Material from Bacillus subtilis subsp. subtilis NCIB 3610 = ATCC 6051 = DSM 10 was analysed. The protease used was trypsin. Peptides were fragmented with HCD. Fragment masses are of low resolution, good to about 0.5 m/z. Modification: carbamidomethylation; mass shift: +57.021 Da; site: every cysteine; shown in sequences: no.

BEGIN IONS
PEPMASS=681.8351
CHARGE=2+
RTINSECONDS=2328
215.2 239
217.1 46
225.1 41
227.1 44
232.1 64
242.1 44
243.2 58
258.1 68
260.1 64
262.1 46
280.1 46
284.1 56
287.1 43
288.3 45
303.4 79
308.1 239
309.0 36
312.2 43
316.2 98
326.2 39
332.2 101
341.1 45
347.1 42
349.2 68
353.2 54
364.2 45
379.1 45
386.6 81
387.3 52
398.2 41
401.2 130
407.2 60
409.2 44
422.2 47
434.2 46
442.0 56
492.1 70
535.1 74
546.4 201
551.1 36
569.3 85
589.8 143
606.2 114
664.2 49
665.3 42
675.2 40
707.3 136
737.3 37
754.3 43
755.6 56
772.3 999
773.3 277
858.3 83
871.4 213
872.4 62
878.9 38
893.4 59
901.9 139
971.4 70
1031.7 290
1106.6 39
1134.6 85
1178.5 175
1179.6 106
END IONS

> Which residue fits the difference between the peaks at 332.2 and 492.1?
A difference of 159.9 is observed; it matches cysteine (C) with carbamidomethylation, residue mass 160.0.

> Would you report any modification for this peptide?
None to report.

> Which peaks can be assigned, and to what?
y(2)	262.1
b(3)	332.2
y(6)²⁺	386.6
y(3)	409.2
b(4)	492.1
y(4)	546.4
y(9)²⁺	589.8
y(5)	675.2
y(6)-H2O	754.3
y(6)	772.3
y(6) isotope	773.3
y(7)	871.4
y(7) isotope	872.4
y(9)	1178.5
y(9) isotope	1179.6

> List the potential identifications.
AIFCVPEHFSR
Confidence: firm

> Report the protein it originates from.
O-acetylserine dependent cystathionine beta-synthase (mccA, O05393), residues 90 to 100.